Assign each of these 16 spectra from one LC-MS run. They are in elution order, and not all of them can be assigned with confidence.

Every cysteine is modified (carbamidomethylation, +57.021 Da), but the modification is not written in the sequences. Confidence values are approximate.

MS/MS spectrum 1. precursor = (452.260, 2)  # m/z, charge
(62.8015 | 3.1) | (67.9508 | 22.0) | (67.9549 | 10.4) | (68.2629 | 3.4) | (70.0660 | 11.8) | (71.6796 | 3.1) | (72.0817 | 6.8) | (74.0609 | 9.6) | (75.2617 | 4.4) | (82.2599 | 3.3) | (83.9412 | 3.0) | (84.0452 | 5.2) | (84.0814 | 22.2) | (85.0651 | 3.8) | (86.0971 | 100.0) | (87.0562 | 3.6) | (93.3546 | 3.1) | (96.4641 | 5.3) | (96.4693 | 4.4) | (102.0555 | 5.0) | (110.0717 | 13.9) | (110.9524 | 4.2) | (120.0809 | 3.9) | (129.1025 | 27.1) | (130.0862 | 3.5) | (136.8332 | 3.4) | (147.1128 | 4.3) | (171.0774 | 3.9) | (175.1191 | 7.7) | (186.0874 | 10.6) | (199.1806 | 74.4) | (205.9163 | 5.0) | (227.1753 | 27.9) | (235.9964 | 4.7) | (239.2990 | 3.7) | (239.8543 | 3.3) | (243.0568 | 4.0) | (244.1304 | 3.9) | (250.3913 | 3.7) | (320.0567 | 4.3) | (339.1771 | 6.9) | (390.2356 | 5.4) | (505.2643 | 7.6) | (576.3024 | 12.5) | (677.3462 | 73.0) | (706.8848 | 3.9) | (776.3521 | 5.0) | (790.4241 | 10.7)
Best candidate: IITADKDK
P(correct): 95%
Chemical formula: C39H70N10O14; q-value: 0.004
Peak annotations:
74.0609	imm(T)
84.0814	imm(K-NH3)
86.0971	imm(L/I)
129.1025	y1-H2O
130.0862	y1-NH3
147.1128	y1
199.1806	a2
227.1753	b2
244.1304	y2-H2O
339.1771	y6++
390.2356	y3
505.2643	y4
576.3024	y5
677.3462	y6
790.4241	y7

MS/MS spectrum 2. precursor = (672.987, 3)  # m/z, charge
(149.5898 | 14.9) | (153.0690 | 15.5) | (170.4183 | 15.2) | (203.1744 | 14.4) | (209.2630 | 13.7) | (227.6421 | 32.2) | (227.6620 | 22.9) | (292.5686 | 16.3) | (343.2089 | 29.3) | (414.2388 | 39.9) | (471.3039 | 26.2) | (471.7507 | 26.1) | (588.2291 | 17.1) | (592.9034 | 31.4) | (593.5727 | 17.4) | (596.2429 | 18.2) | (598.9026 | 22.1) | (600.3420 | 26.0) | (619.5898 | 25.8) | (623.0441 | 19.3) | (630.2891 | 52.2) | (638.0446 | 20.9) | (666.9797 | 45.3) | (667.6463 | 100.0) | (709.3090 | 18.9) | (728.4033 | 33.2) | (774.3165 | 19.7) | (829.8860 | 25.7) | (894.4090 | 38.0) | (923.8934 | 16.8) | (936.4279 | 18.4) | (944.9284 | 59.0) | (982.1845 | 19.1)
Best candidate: KTEGDAKDDDDVQEKPAR
P(correct): 99%
Chemical formula: C81H133N25O35; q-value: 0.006
Peak annotations:
227.6421	y4-NH3++
343.2089	y3
414.2388	y7++
471.3039	y4
471.7507	y8++
600.3420	y5
630.2891	y17+++
666.9797	precursor-H2O+++
709.3090	b13++
728.4033	y6
829.8860	y15++
894.4090	y16++
936.4279	y17-NH3++
944.9284	y17++

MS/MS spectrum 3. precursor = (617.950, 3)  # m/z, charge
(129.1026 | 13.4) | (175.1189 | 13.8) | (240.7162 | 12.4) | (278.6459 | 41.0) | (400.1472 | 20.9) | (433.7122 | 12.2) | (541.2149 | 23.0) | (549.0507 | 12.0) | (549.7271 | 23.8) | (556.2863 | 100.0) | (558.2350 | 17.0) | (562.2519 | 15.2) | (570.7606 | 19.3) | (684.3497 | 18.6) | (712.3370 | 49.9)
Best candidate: unidentified

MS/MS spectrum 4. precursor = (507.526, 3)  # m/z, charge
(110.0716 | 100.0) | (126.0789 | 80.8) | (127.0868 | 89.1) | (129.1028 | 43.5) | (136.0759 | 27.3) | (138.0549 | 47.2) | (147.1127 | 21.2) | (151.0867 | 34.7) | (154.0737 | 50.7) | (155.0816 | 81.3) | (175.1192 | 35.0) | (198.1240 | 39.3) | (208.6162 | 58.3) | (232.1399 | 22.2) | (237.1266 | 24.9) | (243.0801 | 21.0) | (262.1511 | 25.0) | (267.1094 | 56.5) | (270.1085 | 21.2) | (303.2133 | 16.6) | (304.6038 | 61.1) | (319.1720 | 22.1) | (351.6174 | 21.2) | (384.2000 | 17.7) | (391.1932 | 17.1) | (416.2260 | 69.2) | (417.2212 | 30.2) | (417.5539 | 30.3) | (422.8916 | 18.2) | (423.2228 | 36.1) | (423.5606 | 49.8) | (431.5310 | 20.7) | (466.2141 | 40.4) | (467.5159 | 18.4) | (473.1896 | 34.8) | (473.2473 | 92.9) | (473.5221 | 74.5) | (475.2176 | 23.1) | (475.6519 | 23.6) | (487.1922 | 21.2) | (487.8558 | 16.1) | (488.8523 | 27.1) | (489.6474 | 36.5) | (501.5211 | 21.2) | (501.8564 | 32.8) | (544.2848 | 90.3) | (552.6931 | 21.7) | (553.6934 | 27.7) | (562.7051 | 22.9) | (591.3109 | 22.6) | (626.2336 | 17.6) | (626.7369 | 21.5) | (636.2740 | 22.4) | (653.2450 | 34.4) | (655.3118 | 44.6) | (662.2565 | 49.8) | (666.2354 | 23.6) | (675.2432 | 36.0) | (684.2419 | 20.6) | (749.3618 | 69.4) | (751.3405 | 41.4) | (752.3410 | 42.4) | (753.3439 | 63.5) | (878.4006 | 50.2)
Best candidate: no confident match

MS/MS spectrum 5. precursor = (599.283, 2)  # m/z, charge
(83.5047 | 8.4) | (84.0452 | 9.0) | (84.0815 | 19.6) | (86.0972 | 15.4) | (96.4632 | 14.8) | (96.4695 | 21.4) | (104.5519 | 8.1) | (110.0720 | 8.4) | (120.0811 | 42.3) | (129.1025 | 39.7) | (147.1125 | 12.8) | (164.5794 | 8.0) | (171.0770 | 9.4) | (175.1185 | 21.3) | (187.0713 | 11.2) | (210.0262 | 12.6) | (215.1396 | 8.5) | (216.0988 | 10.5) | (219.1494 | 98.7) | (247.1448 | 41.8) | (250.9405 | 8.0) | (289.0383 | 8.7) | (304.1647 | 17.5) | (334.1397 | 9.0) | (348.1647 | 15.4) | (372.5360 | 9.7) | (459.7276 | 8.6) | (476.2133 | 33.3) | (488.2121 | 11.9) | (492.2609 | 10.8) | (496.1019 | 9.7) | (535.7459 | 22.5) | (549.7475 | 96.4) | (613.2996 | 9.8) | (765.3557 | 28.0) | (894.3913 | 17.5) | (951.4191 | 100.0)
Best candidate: VFGEGSEGCKK
P(correct): 95%
Chemical formula: C50H80N14O18S; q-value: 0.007; Source protein: Dhs-14 (WBGene00103819, A0A2A6BT38); Protein positions: 216-226; Organism: Pristionchus pacificus
Peak annotations:
84.0452	imm(E-H2O)
84.0815	imm(K-NH3)
120.0811	imm(F)
129.1025	y1-H2O
147.1125	y1
187.0713	GE internal
219.1494	a2
247.1448	b2
304.1647	b3
334.1397	FGE internal
476.2133	y9++
492.2609	y4
549.7475	y10++
765.3557	y7
894.3913	y8
951.4191	y9

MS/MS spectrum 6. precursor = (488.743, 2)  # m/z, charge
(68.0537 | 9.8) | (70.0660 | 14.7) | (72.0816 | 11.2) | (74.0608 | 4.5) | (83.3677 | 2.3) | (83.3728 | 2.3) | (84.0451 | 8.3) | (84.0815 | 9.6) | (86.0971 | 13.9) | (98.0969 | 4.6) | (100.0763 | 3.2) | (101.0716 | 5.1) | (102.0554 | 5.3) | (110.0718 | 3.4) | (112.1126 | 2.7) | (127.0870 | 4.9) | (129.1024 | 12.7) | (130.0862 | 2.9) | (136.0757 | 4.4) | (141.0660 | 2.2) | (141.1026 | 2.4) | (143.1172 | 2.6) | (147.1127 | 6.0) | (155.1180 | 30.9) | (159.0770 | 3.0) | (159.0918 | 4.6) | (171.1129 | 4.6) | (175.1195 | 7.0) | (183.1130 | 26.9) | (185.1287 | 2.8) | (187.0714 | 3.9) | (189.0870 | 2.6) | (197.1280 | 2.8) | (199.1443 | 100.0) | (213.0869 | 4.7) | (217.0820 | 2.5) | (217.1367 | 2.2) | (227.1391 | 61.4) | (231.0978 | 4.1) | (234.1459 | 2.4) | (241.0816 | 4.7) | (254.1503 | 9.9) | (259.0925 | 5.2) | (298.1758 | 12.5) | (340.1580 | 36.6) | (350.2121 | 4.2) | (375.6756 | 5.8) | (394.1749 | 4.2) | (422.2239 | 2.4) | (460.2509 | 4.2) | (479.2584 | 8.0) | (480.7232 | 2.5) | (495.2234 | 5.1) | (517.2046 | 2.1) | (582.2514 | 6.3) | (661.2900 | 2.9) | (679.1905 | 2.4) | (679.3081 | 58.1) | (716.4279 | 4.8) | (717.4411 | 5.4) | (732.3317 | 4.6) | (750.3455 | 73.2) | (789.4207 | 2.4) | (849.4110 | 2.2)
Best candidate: no peptide assigned

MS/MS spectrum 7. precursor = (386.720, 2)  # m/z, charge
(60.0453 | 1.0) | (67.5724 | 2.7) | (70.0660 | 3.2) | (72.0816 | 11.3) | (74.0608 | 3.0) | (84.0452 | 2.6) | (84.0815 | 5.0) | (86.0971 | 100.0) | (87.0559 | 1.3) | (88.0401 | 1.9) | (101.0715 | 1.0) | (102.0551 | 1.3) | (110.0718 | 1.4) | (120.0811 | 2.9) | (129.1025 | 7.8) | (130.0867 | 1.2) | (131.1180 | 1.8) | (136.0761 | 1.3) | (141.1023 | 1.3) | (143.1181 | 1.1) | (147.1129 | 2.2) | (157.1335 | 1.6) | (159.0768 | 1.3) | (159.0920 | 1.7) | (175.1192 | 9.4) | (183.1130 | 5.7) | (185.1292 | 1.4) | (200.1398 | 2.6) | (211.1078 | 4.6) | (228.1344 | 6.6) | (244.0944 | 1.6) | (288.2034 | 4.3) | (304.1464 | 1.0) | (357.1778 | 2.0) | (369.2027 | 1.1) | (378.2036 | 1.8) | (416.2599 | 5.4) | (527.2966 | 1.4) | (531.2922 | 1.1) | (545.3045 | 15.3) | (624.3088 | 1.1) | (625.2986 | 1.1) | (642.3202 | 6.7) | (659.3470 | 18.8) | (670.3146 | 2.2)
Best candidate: INELGAR
P(correct): 65%
Alternatives: something else (prob. 35%)
Peak annotations:
84.0452	imm(E-H2O)
86.0971	imm(L/I)
87.0559	imm(N)
102.0551	imm(E)
175.1192	y1
200.1398	a2
211.1078	b2-NH3
228.1344	b2
244.0944	NE internal
357.1778	b3
378.2036	precursor-NH3++
416.2599	y4
527.2966	y5-H2O
545.3045	y5
642.3202	y6-NH3
659.3470	y6

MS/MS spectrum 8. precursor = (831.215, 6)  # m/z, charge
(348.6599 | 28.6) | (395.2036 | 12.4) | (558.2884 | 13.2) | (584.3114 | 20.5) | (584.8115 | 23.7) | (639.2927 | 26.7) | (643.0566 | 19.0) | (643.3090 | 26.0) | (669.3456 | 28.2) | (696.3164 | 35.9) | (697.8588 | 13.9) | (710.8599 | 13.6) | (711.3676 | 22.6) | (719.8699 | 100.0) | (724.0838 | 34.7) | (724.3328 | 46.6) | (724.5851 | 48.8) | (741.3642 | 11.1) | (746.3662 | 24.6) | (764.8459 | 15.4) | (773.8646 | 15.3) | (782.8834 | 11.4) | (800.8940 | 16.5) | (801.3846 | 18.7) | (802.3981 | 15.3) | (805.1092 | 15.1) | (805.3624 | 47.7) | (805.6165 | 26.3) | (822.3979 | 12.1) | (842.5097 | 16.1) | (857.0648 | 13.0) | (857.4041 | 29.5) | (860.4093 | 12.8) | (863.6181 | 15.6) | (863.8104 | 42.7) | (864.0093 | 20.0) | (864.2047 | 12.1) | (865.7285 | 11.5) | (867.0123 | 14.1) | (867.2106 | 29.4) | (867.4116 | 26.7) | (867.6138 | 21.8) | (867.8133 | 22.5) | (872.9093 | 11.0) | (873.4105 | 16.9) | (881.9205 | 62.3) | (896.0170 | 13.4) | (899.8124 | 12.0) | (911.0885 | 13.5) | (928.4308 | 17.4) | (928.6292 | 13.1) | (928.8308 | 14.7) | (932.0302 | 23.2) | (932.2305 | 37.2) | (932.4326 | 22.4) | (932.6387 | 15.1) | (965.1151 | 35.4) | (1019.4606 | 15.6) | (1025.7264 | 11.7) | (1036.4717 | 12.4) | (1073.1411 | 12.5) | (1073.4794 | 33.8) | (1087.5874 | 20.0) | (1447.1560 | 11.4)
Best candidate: unidentified

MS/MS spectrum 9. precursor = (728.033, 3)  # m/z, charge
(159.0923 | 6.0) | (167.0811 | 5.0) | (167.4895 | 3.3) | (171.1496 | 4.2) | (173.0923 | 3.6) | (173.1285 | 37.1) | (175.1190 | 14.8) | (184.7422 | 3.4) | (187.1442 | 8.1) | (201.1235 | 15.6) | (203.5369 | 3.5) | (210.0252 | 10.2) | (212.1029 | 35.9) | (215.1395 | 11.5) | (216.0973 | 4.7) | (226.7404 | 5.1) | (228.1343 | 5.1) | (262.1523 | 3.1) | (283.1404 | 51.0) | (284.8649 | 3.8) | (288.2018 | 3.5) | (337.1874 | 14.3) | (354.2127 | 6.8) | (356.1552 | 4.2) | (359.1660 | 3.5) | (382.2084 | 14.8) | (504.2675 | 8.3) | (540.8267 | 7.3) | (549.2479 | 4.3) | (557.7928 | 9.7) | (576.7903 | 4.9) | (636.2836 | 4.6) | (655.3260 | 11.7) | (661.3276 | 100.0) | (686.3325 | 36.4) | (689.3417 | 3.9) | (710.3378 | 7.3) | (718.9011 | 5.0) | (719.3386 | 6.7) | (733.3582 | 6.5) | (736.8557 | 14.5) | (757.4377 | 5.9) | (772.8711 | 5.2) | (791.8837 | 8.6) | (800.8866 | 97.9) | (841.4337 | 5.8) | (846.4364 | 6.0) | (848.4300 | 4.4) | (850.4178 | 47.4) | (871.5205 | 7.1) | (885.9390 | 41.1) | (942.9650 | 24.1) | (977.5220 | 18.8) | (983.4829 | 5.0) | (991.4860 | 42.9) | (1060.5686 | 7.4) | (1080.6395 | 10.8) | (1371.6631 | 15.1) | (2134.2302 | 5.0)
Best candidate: SIPNAVGATPCHGYGGNQLIR
P(correct): 99%
Chemical formula: C93H148N30O29S; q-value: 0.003; Source protein: Protein-UDP acetylgalactosaminyltransferase 7 (WBGene00103740, A0A2A6CSY5); Protein positions: 510-530; Organism: Pristionchus pacificus
Peak annotations:
173.0923	AT internal
173.1285	a2
175.1190	y1
201.1235	b2
212.1029	PN internal
228.1343	AVG internal
283.1404	PNA internal
288.2018	y2
382.2084	PNAV internal
557.7928	y10++
661.3276	y19+++
686.3325	y12++
736.8557	y13++
757.4377	y7
791.8837	y15-H2O++
800.8866	y15++
850.4178	y16++
885.9390	y17++
942.9650	y18++
977.5220	y9
991.4860	y19++
1371.6631	y12

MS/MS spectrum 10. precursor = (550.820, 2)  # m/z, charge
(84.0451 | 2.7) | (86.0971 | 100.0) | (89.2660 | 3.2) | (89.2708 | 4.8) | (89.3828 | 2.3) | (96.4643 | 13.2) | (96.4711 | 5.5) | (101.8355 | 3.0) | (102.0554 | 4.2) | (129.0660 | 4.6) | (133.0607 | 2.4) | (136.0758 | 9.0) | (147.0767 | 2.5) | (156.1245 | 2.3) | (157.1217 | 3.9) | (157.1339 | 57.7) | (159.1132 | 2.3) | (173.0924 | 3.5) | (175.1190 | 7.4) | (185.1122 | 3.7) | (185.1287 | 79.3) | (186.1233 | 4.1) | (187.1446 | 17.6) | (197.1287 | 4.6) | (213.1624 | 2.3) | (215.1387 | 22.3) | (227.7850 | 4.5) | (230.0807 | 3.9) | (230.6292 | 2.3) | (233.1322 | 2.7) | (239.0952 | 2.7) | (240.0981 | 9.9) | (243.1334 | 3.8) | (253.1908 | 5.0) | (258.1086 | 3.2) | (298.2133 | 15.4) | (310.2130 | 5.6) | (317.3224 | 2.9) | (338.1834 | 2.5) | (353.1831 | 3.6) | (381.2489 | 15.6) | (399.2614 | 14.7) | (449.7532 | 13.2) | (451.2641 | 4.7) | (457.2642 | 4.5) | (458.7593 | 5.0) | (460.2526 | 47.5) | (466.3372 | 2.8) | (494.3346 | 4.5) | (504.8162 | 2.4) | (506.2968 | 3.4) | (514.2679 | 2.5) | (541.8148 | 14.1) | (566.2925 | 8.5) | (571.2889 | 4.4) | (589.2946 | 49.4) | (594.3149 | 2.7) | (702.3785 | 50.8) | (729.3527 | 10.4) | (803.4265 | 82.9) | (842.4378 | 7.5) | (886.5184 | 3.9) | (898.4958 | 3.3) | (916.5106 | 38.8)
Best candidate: AILTIEPSTR
P(correct): 50%
Alternatives: ALLTIEPSTR (prob. 50%)
Peak annotations, taking the likeliest candidate:
84.0451	imm(E-H2O)
86.0971	imm(L/I)
102.0554	imm(E)
157.1339	a2
175.1190	y1
185.1287	b2
187.1446	LT-CO internal
197.1287	LT-H2O internal
215.1387	LT internal
243.1334	IE internal
298.2133	b3
381.2489	b4-H2O
399.2614	b4
449.7532	y8-H2O++
457.2642	LTIE internal
458.7593	y8++
460.2526	y4
494.3346	b5-H2O
506.2968	y9-H2O++
541.8148	precursor-H2O++
571.2889	y5-H2O
589.2946	y5
702.3785	y6
803.4265	y7
898.4958	y8-H2O
916.5106	y8

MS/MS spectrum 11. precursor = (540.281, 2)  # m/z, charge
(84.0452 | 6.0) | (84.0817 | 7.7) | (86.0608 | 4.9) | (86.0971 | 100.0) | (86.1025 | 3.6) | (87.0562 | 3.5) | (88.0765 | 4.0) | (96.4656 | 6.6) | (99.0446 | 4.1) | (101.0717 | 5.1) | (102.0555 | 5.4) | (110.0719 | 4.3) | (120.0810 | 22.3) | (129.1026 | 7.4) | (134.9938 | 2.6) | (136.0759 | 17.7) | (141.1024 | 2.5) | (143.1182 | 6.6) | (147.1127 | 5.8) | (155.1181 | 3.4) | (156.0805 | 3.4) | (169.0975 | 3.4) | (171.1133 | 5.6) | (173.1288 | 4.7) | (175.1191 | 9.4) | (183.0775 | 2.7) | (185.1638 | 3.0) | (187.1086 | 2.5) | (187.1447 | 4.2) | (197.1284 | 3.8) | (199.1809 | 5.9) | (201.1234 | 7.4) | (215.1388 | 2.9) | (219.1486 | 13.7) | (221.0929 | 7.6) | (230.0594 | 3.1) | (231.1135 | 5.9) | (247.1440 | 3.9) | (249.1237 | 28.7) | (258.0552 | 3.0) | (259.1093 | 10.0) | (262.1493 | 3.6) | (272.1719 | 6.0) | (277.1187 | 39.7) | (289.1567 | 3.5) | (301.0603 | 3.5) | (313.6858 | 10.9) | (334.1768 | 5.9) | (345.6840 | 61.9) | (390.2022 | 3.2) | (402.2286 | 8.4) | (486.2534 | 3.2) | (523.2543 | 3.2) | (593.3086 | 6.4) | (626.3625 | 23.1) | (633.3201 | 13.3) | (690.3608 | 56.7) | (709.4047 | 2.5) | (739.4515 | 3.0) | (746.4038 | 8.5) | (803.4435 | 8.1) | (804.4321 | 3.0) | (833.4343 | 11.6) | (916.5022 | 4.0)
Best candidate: EFLPAM[+15.9949]LSR
P(correct): 55%
Alternatives: something else (prob. 45%)
Peak annotations:
84.0452	imm(E-H2O)
86.0971	imm(L/I)
102.0555	a1
120.0810	imm(F)
141.1024	PA-CO internal
169.0975	PA internal
173.1288	LS-CO internal
175.1191	y1
201.1234	LS internal
249.1237	a2
259.1093	b2-H2O
262.1493	y2
277.1187	b2
313.6858	y6-CH4SO++
345.6840	y6++
390.2022	b3
402.2286	y7++
593.3086	y5
626.3625	y6-CH4SO
690.3608	y6
739.4515	y7-CH4SO
803.4435	y7
Another precursor seems to contribute: FVSLDETIR, charge 2, m/z 540.29; its peaks: b2 247.1440, b3 334.1768, y5 633.3201, y6 746.4038, y7 833.4343

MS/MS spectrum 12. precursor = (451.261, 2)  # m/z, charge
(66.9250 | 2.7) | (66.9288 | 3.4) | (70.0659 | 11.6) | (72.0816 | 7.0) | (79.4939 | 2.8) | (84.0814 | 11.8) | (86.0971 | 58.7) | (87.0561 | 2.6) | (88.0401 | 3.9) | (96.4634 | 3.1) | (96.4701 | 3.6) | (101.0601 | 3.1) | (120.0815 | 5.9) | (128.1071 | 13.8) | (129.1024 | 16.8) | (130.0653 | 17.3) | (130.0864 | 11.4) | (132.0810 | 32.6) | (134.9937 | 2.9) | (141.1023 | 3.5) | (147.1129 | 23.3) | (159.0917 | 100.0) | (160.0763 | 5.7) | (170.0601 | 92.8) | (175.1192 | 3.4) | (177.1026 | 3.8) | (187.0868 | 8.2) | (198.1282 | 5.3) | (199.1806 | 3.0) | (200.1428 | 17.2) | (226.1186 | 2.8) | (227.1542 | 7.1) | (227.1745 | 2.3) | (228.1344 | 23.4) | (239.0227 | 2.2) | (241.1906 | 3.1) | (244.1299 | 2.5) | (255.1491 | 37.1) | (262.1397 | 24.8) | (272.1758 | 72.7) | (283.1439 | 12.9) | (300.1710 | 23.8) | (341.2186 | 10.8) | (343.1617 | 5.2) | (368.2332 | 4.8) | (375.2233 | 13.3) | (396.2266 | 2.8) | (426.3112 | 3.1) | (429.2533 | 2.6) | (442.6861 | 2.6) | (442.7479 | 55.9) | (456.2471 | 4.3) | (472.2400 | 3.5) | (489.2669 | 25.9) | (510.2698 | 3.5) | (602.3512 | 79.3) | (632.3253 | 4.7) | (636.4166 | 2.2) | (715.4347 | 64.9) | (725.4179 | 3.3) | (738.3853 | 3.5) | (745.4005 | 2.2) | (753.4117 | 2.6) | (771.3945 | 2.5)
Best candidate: WLINIDK
P(correct): 98%
Chemical formula: C43H68N10O11; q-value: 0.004; Source protein: eIF-4F 25 kDa subunit (WBGene00205570, A0A2A6B5E0); Protein positions: 104-110; Organism: Pristionchus pacificus
Peak annotations:
84.0814	imm(K-NH3)
86.0971	imm(L/I)
87.0561	imm(N)
88.0401	imm(D)
129.1024	y1-H2O
130.0864	y1-NH3
147.1129	y1
159.0917	imm(W)
199.1806	LI-CO internal
227.1745	LI internal
228.1344	IN internal
244.1299	y2-H2O
262.1397	y2
272.1758	a2
300.1710	b2
341.2186	LIN internal
343.1617	NID internal
375.2233	y3
442.7479	precursor-NH3++
456.2471	INID internal
472.2400	y4-NH3
489.2669	y4
510.2698	b4-NH3
602.3512	y5
715.4347	y6
738.3853	b6-NH3

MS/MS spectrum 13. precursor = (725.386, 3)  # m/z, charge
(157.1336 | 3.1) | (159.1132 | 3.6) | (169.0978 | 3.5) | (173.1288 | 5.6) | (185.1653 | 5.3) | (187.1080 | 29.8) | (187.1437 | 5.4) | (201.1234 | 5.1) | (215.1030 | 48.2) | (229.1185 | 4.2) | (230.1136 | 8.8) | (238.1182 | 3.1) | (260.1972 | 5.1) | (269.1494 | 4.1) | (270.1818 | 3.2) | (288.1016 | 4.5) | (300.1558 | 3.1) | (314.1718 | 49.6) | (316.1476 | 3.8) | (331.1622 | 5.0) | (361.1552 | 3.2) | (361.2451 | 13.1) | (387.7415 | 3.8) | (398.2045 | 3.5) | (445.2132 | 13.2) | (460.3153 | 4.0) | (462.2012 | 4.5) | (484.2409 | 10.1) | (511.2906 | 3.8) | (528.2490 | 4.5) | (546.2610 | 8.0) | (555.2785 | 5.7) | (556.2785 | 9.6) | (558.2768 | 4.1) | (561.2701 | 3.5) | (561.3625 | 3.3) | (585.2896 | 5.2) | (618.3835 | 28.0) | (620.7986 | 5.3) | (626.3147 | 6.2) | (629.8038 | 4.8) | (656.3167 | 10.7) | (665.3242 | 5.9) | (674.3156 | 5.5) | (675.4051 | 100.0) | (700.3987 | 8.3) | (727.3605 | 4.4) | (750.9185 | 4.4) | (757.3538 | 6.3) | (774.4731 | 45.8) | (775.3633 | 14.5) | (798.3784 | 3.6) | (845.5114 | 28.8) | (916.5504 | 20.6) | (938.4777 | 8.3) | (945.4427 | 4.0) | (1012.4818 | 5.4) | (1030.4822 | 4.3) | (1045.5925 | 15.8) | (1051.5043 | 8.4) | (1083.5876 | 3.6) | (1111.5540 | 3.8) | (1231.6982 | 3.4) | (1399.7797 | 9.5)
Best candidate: not identified

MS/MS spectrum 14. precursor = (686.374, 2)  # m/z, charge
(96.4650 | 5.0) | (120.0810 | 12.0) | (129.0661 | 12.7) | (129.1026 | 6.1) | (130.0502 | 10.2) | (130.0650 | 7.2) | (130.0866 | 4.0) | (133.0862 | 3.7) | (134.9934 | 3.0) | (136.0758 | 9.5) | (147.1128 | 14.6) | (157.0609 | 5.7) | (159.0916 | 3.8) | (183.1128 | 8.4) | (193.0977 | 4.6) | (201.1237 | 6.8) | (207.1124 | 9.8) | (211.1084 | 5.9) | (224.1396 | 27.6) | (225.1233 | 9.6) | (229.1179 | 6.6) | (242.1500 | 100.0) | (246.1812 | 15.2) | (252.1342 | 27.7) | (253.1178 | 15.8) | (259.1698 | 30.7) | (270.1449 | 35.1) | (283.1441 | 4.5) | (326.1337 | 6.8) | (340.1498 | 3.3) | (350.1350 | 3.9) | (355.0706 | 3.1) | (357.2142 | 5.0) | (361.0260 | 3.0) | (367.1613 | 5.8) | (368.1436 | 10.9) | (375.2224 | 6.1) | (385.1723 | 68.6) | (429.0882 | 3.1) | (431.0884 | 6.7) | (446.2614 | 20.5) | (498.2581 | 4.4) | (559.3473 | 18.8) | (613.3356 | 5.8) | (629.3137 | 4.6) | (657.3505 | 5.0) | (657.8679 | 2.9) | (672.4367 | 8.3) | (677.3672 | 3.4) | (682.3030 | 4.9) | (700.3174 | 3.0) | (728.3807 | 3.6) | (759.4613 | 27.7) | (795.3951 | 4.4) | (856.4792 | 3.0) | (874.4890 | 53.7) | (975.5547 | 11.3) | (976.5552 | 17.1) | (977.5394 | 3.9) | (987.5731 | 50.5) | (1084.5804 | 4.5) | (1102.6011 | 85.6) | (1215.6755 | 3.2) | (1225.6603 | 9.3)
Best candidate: none found

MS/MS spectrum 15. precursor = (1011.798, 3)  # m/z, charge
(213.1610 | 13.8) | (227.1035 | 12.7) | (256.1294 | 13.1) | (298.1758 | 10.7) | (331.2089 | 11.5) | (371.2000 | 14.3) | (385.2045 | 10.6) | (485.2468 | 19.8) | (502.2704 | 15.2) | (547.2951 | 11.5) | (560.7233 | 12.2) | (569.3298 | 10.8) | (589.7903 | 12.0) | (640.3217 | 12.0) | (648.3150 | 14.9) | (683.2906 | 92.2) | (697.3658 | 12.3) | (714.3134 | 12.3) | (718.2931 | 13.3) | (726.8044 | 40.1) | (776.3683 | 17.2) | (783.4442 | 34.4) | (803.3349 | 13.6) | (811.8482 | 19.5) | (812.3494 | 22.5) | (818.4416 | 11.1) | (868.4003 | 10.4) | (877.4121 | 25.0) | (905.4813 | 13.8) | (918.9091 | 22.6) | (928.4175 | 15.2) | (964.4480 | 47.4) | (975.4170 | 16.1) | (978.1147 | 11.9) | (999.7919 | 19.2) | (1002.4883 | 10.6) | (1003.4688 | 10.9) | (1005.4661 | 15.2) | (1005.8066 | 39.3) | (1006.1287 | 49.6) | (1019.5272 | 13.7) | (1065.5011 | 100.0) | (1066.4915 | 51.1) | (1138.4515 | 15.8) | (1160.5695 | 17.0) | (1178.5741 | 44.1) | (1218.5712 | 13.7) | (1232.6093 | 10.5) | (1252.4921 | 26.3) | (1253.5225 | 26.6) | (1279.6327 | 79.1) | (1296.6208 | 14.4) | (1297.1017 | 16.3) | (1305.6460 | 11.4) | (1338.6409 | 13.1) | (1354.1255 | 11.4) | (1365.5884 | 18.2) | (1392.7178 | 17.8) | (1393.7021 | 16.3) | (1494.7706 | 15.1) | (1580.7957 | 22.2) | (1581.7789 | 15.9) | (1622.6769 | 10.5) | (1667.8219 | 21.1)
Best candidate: not identified

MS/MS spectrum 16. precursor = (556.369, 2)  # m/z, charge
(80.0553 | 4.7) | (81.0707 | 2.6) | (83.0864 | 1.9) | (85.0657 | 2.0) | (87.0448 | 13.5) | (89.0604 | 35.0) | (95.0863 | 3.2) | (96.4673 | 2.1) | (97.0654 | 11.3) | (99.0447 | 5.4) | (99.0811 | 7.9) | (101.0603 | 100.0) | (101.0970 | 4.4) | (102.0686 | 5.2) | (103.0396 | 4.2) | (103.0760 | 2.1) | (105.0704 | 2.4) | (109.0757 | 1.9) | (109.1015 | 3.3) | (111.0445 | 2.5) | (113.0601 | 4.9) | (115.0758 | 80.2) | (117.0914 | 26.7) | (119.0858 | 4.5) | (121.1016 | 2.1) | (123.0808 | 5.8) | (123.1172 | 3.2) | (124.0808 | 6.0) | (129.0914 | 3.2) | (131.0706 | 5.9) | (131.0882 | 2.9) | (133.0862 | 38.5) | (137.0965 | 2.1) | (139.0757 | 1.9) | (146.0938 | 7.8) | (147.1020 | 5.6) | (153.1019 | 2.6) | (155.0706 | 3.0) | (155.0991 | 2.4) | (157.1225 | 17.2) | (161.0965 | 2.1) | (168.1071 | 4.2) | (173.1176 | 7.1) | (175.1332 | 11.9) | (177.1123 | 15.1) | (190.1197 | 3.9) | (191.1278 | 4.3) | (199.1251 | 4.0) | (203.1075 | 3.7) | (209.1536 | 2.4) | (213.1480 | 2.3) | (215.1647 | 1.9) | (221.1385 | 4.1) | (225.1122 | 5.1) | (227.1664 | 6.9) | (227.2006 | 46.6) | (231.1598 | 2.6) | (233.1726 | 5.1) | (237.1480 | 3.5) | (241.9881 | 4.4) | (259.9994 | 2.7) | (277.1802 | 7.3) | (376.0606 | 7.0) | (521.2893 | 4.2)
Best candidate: none found

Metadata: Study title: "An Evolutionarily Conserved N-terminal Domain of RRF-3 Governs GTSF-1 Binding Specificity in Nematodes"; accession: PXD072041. The study's record names Caenorhabditis briggsae and Pristionchus pacificus. The study tests whether the nematode GTSF-1 binds the RNA-dependent RNA polymerase RRF-3, rather than PIWI, across nematode species, and maps the binding domain. Immunoprecipitation with mass spectrometry of GTSF-1 from gravid adult lysates of C. briggsae and P. pacificus was compared with rabbit IgG control pull-downs or gtsf-1 deletion animals, with 4 biological replicates. Conditions of this sample: material: whole animals (gravid adults); genotype: wild type; treatment: IgG control (rabbit IgG); time: adult; extract: immunoprecipitation. enzyme=trypsin. Note that the data were acquired on Q Exactive Plus with HCD fragmentation.